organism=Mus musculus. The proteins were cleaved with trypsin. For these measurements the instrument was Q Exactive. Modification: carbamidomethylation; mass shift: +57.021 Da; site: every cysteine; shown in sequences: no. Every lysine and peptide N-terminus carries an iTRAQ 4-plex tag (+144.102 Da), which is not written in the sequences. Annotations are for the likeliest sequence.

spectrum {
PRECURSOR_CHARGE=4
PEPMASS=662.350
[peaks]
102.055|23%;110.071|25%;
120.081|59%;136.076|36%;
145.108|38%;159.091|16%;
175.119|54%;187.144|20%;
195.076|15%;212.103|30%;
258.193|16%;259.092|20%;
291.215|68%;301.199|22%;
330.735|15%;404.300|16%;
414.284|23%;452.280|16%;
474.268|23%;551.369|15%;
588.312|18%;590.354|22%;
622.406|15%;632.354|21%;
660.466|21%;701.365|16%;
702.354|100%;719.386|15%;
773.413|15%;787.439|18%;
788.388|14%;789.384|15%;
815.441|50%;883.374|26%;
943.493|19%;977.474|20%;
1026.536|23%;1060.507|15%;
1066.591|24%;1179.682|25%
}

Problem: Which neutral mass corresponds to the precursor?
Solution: By the relation M = (m/z − 1.00728) × 4, M is 2645.371 Da.

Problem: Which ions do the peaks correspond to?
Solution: y1 291.215 | y3 660.466 | y3(2+) 330.735 | y5(2+) 452.280 | y7(2+) 590.354 | b2 301.199 | b3 414.284 | b4 632.354 | b5 719.386 | b7 977.474 | b8-H2O 1060.507 | immonium E 102.055 | immonium Y 136.076 | immonium W 159.091 | cleaved tag 145.108

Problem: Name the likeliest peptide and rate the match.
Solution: GVIW(diox)SEETLM(ox)EYLENPKK
Estimated confidence: 90%

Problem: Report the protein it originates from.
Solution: Cytochrome c, testis-specific (Cyct, P00015), residues 57 to 74.

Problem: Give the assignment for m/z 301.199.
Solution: At m/z 301.199: b2, corresponding to the first 2 residues (GV), charge 1+.

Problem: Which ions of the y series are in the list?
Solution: y1, y3, y5 and y7.

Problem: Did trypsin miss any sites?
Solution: Yes: after K17 (1 in all).